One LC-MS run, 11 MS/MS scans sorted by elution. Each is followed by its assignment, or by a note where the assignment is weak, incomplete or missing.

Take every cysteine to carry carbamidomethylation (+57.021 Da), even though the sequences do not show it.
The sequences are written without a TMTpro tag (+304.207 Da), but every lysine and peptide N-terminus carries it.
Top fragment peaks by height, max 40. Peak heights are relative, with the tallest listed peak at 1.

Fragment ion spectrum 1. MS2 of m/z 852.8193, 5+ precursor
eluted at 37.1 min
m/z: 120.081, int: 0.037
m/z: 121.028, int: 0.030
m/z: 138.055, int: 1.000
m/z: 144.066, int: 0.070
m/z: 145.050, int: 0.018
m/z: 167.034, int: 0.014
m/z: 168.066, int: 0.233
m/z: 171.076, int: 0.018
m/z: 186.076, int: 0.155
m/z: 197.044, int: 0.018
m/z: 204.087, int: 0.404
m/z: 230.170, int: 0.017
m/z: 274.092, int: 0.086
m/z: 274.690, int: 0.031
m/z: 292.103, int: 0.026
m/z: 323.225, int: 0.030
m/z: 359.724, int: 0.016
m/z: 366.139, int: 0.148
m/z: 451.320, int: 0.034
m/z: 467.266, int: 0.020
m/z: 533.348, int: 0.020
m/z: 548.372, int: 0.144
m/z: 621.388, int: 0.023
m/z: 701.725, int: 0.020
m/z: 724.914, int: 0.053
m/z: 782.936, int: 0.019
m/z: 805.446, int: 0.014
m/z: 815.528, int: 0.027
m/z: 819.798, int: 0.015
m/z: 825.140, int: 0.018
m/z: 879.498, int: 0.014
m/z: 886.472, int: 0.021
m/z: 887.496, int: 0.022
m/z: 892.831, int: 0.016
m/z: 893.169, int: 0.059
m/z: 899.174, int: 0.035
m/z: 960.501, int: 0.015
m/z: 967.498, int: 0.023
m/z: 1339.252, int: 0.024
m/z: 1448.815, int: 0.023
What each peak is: -
Peptide: unassigned
Observed mass: 4259.060 Da

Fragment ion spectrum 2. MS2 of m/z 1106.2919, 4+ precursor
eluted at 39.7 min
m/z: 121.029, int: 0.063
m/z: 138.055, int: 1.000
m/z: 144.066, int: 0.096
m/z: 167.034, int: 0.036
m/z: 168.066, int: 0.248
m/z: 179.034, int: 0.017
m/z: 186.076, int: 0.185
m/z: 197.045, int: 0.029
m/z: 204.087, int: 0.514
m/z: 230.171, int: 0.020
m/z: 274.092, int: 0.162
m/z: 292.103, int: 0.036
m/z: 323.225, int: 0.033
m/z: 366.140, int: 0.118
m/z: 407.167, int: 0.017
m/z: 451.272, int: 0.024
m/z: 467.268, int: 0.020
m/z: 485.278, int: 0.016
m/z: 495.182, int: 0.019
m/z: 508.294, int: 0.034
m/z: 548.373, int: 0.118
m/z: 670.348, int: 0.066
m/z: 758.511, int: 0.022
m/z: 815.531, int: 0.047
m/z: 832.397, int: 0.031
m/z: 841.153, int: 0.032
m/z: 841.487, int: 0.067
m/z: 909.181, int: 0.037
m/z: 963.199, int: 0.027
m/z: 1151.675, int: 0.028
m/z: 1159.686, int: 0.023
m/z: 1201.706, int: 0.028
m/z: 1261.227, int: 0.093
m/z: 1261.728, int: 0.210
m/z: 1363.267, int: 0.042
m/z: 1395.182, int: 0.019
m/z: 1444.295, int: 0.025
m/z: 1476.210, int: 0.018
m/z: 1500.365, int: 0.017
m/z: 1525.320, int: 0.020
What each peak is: -
Peptide: unidentified
Observed mass: 4421.138 Da

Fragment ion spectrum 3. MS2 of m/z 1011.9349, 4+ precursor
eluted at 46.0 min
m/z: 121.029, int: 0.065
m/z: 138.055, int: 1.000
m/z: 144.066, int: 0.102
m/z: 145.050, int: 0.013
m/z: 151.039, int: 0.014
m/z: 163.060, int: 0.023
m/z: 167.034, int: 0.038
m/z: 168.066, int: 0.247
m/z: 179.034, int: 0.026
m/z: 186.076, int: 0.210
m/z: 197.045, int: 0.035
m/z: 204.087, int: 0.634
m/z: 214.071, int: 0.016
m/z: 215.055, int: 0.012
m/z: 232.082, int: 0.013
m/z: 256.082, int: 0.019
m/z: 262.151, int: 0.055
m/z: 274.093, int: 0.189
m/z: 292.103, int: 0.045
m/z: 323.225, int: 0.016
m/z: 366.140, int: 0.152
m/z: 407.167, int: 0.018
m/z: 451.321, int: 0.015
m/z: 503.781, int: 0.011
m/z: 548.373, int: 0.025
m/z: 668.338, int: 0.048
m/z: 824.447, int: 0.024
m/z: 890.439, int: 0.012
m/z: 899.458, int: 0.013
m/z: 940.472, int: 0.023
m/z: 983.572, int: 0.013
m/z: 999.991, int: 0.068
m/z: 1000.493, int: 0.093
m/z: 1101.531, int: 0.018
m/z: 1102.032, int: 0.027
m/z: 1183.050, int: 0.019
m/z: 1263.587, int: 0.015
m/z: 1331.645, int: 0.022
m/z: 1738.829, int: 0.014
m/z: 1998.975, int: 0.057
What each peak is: ox HexNAc fragment at 138.055 | ox HexNAc fragment at 144.066 | ox HexNAc-2H2O at 168.066 | ox HexNAc-H2O at 186.076 | ox HexNAc at 204.087 | y2 at 262.151 | ox NeuAc-H2O at 274.093 | ox NeuAc at 292.103 | ox HexHexNAc at 366.140 | y6 at 668.338 | Y1(2+) at 999.991 | Y1(2+) isotope at 1000.493 | y10 at 1101.531 | Y4(2+) at 1263.587 | Y1 at 1998.975
Peptide: FENQTGFPPPDSR carrying about 2247 Da of N-glycan of unsettled composition, taking the precursor as the M+2 isotope peak
Assignment confidence: 90%
Observed mass: 4043.710 Da

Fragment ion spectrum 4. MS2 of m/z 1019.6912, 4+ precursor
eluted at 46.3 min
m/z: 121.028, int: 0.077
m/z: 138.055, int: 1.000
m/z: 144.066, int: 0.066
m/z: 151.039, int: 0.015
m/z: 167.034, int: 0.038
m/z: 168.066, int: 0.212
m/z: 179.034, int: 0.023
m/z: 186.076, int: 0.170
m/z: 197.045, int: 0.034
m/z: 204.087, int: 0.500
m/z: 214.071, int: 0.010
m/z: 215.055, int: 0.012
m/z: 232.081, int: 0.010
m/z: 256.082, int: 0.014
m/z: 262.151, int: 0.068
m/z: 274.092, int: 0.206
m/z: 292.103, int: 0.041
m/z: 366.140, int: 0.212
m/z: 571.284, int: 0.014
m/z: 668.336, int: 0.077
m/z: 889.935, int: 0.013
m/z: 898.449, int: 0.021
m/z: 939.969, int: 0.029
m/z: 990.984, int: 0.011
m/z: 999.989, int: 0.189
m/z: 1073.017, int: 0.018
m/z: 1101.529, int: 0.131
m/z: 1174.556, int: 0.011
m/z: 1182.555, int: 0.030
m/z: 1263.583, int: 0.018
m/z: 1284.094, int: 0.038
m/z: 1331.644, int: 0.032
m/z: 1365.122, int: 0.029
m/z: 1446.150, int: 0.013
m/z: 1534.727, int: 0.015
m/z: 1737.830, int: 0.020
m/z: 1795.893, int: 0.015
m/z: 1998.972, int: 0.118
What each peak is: ox HexNAc fragment at 138.055 | ox HexNAc fragment at 144.066 | ox HexNAc-2H2O at 168.066 | ox HexNAc-H2O at 186.076 | ox HexNAc at 204.087 | y2 at 262.151 | ox HexHexNAc at 366.140 | y5 at 571.284 | y6 at 668.336 | Y0(2+) at 898.449 | Y1(2+) at 999.989 | Y1+Fuc(2+) at 1073.017 | y10 at 1101.529 | Y2+Fuc(2+) at 1174.556 | Y3(2+) at 1182.555 | Y4(2+) at 1263.583 | Y0 at 1795.893 | Y1 at 1998.972
Peptide: FENQTGFPPPDSR plus an N-glycan near 2280 Da; its composition is open
Assignment confidence: 90%
Observed mass: 4074.736 Da

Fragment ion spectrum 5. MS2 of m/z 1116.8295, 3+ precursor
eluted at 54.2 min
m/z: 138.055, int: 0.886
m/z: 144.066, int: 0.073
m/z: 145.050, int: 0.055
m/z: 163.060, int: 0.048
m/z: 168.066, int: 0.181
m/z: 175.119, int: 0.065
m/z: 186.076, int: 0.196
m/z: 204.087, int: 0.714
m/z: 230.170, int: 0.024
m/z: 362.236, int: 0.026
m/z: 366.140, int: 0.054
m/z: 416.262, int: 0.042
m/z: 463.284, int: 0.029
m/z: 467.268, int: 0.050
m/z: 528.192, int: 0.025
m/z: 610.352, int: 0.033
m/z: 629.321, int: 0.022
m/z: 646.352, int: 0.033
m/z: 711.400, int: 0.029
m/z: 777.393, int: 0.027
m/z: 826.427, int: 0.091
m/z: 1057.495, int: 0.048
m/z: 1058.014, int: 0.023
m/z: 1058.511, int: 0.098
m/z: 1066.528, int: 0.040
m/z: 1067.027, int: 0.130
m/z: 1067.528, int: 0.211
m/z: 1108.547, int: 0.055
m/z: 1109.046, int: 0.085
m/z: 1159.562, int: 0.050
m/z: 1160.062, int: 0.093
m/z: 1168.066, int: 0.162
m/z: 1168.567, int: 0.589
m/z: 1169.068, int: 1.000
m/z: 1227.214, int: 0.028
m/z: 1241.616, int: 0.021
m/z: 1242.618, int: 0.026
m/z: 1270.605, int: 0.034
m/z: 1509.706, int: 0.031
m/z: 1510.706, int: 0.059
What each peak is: ox HexNAc fragment at 138.055 | ox HexNAc fragment at 144.066 | ox HexNAc-2H2O at 168.066 | y1 at 175.119 | ox HexNAc-H2O at 186.076 | ox HexNAc at 204.087 | b1 at 362.236 | ox HexHexNAc at 366.140 | y3 at 416.262 | b2 at 463.284 | ox Hex2HexNAc at 528.192 | b3 at 610.352 | y5-NH3 at 629.321 | y5 at 646.352 | b4 at 711.400 | y6 at 777.393 | b5 at 826.427 | b7 at 1057.495 | Y0(2+) at 1066.528 | Y1(2+) at 1168.066 | b9 at 1241.616 | b9 isotope at 1242.618
Peptide: GTFTDCALAN[+1216.4229]MTEQIR
Assignment confidence: 90%
Calculated monoisotopic mass: 3347.4591 Da; Mass error: +2.3 ppm; Share of listed intensity explained: 51%; Observed mass: 3347.467 Da

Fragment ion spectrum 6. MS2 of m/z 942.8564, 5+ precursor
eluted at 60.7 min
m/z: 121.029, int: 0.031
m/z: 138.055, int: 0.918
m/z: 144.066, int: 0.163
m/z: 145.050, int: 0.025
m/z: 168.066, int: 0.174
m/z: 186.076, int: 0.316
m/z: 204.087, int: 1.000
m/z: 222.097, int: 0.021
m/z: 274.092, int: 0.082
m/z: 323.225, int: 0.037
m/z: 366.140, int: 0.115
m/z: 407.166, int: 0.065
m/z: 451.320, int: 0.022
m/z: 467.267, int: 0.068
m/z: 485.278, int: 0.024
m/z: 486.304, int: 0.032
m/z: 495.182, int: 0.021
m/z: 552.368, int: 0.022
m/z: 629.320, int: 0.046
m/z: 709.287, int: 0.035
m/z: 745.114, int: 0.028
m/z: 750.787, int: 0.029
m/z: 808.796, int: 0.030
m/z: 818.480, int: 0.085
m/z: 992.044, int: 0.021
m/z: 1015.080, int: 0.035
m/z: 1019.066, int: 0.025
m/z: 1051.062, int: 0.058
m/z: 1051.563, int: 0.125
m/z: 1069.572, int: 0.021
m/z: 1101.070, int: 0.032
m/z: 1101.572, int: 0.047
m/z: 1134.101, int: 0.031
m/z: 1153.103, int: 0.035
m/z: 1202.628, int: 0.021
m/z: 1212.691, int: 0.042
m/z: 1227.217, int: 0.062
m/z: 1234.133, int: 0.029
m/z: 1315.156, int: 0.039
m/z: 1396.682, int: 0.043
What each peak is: -
Peptide: no peptide assigned
Observed mass: 4709.246 Da

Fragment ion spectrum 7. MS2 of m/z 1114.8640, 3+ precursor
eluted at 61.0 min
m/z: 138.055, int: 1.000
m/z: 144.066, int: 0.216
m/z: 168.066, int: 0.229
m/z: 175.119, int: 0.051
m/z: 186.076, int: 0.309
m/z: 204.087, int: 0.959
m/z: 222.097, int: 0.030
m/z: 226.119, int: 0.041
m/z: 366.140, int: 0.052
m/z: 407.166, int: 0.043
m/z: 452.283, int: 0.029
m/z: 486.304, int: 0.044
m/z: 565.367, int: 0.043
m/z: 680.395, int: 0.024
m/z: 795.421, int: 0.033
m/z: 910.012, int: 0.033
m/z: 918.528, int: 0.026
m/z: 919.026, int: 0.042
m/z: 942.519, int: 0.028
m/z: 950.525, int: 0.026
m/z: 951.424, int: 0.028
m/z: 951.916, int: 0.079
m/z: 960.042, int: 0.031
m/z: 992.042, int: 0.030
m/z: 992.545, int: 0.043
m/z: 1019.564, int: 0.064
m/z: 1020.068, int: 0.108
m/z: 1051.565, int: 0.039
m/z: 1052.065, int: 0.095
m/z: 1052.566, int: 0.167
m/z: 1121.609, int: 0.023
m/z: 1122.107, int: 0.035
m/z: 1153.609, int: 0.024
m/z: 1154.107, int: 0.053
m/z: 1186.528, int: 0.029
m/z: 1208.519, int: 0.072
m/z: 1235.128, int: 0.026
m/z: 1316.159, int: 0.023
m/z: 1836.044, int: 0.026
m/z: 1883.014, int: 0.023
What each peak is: -
Peptide: unidentified
Observed mass: 3341.570 Da

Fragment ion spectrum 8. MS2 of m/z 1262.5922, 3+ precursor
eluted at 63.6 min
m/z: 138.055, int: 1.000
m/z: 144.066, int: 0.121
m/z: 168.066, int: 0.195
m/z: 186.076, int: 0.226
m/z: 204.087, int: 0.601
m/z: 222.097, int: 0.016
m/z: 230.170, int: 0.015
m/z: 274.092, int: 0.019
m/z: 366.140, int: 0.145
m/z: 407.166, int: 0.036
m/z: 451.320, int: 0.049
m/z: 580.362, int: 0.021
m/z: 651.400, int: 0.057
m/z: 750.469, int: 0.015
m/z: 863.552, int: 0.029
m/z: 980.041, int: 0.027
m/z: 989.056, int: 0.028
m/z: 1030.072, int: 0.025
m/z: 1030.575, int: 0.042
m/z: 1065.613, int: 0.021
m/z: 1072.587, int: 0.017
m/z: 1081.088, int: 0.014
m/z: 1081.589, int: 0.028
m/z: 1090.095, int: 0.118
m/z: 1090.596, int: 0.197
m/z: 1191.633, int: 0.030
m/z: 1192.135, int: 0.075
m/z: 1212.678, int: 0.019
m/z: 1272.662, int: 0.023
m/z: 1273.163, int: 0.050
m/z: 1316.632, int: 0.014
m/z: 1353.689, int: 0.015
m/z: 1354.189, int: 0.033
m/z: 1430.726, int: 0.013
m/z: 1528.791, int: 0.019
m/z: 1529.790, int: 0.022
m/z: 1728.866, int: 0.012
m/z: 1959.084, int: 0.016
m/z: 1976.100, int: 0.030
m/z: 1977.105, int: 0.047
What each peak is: ox HexNAc fragment at 138.055 | ox HexNAc fragment at 144.066 | ox HexNAc-2H2O at 168.066 | ox HexNAc-H2O at 186.076 | ox HexNAc at 204.087 | ox HexHexNAc at 366.140 | y1 at 451.320 | y2 at 580.362 | y3 at 651.400 | y4 at 750.469 | y5 at 863.552 | y7 at 1065.613 | Y1(2+) at 1090.095 | Y1(2+) isotope at 1090.596 | Y2(2+) at 1191.633 | Y2(2+) isotope at 1192.135 | y8 at 1212.678 | Y3(2+) at 1272.662 | Y3(2+) isotope at 1273.163 | Y4(2+) at 1353.689 | Y4(2+) isotope at 1354.189 | Y0 at 1976.100 | Y0 isotope at 1977.105
Peptide: NMTLFSDLVAEK plus an N-glycan near 1810 Da; its composition is open
Assignment confidence: 90%
Observed mass: 3784.755 Da

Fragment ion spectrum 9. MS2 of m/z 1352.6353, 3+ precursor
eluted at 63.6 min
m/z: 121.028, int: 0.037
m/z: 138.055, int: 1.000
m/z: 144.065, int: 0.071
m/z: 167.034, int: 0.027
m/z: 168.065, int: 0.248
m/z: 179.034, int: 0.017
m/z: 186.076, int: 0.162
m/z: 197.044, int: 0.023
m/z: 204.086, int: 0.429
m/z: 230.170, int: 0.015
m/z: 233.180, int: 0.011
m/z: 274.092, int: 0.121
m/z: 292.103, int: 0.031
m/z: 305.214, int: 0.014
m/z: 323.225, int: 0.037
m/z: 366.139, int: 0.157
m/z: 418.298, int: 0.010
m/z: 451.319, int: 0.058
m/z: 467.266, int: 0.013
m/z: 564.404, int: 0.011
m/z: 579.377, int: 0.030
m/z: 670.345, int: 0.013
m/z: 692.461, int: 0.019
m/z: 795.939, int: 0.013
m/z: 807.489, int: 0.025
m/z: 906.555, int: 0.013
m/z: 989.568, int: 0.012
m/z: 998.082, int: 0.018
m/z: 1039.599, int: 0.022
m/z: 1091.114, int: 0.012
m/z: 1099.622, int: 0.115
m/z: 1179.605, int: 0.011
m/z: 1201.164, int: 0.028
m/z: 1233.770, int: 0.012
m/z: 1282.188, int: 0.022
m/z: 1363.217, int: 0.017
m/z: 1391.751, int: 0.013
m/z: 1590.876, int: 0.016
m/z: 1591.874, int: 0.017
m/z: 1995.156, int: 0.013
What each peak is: ox HexNAc fragment at 138.055 | ox HexNAc fragment at 144.065 | ox HexNAc-2H2O at 168.065 | ox HexNAc-H2O at 186.076 | ox HexNAc at 204.086 | whole tag at 305.214 | ox HexHexNAc at 366.139 | y1 at 451.319 | y2 at 564.404 | y4 at 807.489 | y5 at 906.555 | Y0(2+) at 998.082 | Y1(2+) at 1099.622 | Y2(2+) at 1201.164 | y8 at 1233.770 | Y3(2+) at 1282.188 | Y4(2+) at 1363.217 | Y0 at 1995.156
Peptide: EVNDTLLVNELK plus an N-glycan near 2061 Da; its composition is open
Assignment confidence: 90%
Observed mass: 4054.884 Da

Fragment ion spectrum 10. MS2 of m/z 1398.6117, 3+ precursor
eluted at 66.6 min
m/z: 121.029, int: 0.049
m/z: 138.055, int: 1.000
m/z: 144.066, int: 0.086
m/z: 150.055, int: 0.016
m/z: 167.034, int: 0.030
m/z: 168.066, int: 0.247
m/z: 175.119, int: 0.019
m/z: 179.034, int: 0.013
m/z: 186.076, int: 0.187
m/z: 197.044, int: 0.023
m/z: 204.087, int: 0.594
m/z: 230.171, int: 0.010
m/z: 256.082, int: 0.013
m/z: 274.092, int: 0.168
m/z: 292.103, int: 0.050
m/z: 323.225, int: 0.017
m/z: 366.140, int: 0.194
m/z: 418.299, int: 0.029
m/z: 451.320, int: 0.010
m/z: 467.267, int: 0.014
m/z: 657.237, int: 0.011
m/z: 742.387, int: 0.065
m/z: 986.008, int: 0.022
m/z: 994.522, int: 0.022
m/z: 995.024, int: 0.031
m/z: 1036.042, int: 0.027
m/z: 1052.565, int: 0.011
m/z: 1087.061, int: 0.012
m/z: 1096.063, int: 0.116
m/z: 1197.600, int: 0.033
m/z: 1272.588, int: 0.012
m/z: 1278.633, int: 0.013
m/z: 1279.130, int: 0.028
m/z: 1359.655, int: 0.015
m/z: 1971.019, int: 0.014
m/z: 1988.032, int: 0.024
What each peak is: ox HexNAc fragment at 138.055 | ox HexNAc fragment at 144.066 | ox HexNAc-2H2O at 168.066 | y1 at 175.119 | ox HexNAc-H2O at 186.076 | ox HexNAc at 204.087 | ox NeuAc-H2O at 274.092 | ox NeuAc at 292.103 | ox HexHexNAc at 366.140 | b1 at 418.299 | ox HexHexNAcNeuAc at 657.237 | y5 at 742.387 | Y0(2+) at 994.522 | Y0(2+) isotope at 995.024 | Y1(2+) at 1096.063 | Y2(2+) at 1197.600 | y10 at 1272.588 | Y3(2+) at 1278.633 | Y3(2+) isotope at 1279.130 | Y4(2+) at 1359.655 | Y0 at 1988.032
Peptide: LAN[+2204.7724]LTQGEDQYYLR at M+1
Assignment confidence: 90%
Calculated monoisotopic mass: 4191.8060 Da; Share of listed intensity explained: 91%; Observed mass: 4192.813 Da (M+1 peak)

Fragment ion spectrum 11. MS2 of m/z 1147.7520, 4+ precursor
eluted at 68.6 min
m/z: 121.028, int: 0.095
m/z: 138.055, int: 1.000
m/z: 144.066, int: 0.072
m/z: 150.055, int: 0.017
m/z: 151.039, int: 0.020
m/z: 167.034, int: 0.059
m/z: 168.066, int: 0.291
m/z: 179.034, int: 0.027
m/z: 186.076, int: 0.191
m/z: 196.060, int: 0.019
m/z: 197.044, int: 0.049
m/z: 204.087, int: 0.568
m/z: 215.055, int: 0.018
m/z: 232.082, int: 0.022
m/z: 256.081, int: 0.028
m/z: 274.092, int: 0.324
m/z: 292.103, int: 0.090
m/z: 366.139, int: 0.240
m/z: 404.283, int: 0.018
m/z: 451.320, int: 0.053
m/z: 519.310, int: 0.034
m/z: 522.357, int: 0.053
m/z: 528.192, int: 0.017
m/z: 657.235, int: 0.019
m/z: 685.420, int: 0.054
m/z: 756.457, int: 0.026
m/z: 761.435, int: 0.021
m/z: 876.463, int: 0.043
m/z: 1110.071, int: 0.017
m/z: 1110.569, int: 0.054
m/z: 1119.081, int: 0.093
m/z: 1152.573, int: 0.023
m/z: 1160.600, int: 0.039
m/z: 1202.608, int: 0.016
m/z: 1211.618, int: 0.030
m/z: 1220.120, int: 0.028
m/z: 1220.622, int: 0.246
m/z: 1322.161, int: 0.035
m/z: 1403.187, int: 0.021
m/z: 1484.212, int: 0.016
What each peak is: ox HexNAc fragment at 138.055 | ox HexNAc fragment at 144.066 | ox HexNAc-2H2O at 168.066 | ox HexNAc-H2O at 186.076 | ox HexNAc at 204.087 | ox HexHexNAc at 366.139 | b1 at 404.283 | y1 at 451.320 | b2 at 519.310 | y2 at 522.357 | ox Hex2HexNAc at 528.192 | y3 at 685.420 | y4 at 756.457 | b4 at 761.435 | b5 at 876.463 | Y0(2+) at 1119.081 | b7 at 1152.573 | Y1(2+) at 1220.622 | Y2(2+) at 1322.161 | Y3(2+) at 1403.187 | Y4(2+) at 1484.212
Peptide: VDLEDFENNTAYAK, glycosylated (about 2351 Da of glycan, composition uncertain)
Assignment confidence: 90%
Observed mass: 4586.979 Da

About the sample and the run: The analysed material came from Homo sapiens. Glycoproteomic profiling of human aortic valve leaflets to study extracellular matrix and proteoglycan (hyalectan) remodeling in calcific aortic valve disease. Control valves from transplant donors were compared with noncalcified and calcified regions of diseased valves, multiplexed by TMTpro labelling with a pooled reference channel. Protease for the digest: trypsin. These are HCD spectra acquired on Orbitrap Ascend.